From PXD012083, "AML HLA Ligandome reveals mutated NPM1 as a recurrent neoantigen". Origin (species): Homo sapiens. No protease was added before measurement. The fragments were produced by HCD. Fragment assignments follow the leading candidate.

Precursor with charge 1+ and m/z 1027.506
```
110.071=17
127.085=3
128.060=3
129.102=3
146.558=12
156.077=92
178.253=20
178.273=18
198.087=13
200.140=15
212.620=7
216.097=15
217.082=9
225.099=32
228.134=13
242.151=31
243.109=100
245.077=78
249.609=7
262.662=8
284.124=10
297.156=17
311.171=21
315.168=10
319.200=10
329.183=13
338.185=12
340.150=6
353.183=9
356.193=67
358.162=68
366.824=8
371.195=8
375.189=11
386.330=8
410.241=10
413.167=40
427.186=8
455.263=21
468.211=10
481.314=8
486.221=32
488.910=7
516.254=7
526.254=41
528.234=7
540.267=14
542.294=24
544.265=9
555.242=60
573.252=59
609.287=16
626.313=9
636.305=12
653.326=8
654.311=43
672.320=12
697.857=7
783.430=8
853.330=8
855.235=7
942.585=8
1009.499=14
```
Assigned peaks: 243.109 = y2 | 156.077 = y1 | 245.077 = b2 | 358.162 = b3 | 356.193 = y3 | 555.242 = b5-H2O | 573.252 = b5 | 654.311 = b6-H2O | 225.099 = y2-H2O | 486.221 = b4 | 242.151 = int. LQ | 542.294 = y5 | 311.171 = int. LQS-H2O | 455.263 = y4 | 110.071 = imm H | 297.156 = int. QSV-H2O | 216.097 = int. QS | 1009.499 = precursor-H2O | 329.183 = int. LQS | 198.087 = int. QS-H2O | 672.320 = b6 | 338.185 = y3-H2O | 315.168 = int. QSV | 468.211 = b4-H2O | 353.183 = int. ELQ-H2O | 217.082 = a2 | 371.195 = int. ELQ | 783.430 = y7 | 653.326 = y6-NH3
Putative peptide: DELQSVISH
ID confidence: 0.99
Could also be: none
Formula: C43H70N12O17
Theoretical neutral mass: 1026.4982 Da
Bonds covered: 7 of 8
Source protein: Sorting nexin-4 (SNX4, O95219)
Organism: Homo sapiens